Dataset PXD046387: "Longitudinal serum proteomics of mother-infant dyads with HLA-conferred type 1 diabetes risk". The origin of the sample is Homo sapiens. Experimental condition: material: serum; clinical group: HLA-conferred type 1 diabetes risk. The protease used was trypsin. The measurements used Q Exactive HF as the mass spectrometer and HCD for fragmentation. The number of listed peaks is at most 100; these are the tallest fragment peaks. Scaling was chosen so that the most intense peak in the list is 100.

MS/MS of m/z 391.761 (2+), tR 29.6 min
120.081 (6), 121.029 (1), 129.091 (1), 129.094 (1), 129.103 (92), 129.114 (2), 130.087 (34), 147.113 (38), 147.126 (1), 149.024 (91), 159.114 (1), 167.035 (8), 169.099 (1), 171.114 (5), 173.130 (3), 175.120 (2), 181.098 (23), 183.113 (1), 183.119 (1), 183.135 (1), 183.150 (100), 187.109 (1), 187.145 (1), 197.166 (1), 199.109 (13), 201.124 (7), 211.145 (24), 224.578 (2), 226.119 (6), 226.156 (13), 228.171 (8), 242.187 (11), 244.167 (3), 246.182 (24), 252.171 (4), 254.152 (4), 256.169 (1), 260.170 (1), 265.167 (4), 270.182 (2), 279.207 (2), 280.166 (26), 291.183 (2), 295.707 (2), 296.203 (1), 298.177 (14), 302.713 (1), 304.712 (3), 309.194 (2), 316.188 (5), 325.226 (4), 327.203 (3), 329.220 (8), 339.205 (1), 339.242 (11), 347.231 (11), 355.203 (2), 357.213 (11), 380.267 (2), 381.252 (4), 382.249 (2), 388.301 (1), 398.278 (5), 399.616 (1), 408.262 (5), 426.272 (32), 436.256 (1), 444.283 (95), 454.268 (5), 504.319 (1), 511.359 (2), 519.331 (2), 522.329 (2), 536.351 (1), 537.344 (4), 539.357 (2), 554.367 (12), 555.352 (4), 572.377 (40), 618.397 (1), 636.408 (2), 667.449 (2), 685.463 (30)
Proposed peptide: PKSLLPK (0.65)
Measured neutral mass: 781.507 Da
Fragment annotation:
147.113 y1
244.167 y2
685.463 y6
226.156 b2
426.272 b4
539.357 b5
270.182 b5++
636.408 b6
129.103 y1-H2O
130.087 y1-NH3
339.242 y3-H2O
667.449 y6-H2O
408.262 b4-H2O
522.329 b5-NH3
618.397 b6-H2O
398.278 a4
511.359 a5